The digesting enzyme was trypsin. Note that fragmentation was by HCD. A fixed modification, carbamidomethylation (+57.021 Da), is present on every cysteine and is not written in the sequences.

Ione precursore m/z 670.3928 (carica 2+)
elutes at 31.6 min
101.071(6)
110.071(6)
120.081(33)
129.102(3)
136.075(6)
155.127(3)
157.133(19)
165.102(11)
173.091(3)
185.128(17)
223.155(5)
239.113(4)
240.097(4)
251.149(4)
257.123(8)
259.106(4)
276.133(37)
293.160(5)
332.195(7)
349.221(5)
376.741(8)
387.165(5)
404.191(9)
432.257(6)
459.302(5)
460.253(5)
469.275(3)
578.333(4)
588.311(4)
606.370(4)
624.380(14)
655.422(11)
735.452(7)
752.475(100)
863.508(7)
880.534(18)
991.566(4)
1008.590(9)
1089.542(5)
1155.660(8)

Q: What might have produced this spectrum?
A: AIFQQPPVGVRK
Estimated confidence: secure, 99%

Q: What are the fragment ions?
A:
Q immonium	101.07
F immonium	120.08
y1-H2O	129.10
a2	157.13
b2	185.13
internal QQ	257.12
internal FQ	276.13
b3	332.20
y7(2+)	376.74
internal FQQ	404.19
y8-NH3(2+)	432.26
y4	459.30
b4	460.25
y10(2+)	578.33
b5	588.31
internal PPVGVR	606.37
y6	655.42
y7-NH3	735.45
y7	752.48
y8-NH3	863.51
y8	880.53
y9-NH3	991.57
y9	1008.59
y10	1155.66

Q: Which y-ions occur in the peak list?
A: y4, y6, y7, y8, y9 and y10.

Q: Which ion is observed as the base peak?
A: Identity of m/z 752.475: y7 - the last 7 residues (PPVGVRK), charge 1+.